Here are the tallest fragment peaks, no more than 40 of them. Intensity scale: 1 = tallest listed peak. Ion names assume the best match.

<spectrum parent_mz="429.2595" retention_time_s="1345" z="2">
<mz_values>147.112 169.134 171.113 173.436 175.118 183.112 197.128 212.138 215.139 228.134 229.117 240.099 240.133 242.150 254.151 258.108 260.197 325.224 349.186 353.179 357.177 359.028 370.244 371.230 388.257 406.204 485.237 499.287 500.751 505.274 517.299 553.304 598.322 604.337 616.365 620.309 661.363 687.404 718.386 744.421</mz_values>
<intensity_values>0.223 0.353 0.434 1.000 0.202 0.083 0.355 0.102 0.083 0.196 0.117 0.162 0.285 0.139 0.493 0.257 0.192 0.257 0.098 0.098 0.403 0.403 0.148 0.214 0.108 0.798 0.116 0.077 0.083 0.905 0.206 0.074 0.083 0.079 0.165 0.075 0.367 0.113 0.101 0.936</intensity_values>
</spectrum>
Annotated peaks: 147.11 = y1+ | 260.20 = y2+ | 388.26 = y3+ | 517.30 = y4+ | 616.37 = y5+ | 687.40 = y6+ | 744.42 = y7+ | 171.11 = b2+ | 242.15 = b3+ | 598.32 = b6+ | 370.24 = y3-H2O+ | 371.23 = y3-NH3+ | 499.29 = y4-H2O+ | 228.13 = internal GAV | 357.18 = internal VEQ
Best hit: IGAVEQLK 99%
Cleavages seen: 7 of 7
Taxon: Clostridioides difficile
Precursor neutral mass: 856.504 Da
Order taken from the database: none

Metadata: The biological material was derived from Clostridioides difficile 630. The sample: strain: 630; material: cell lysate; extract: RNA-bait pull-down eluate (streptavidin beads). The enzyme used for digestion was trypsin. Mass spectrometer: Orbitrap Fusion. Fragmentation method: HCD.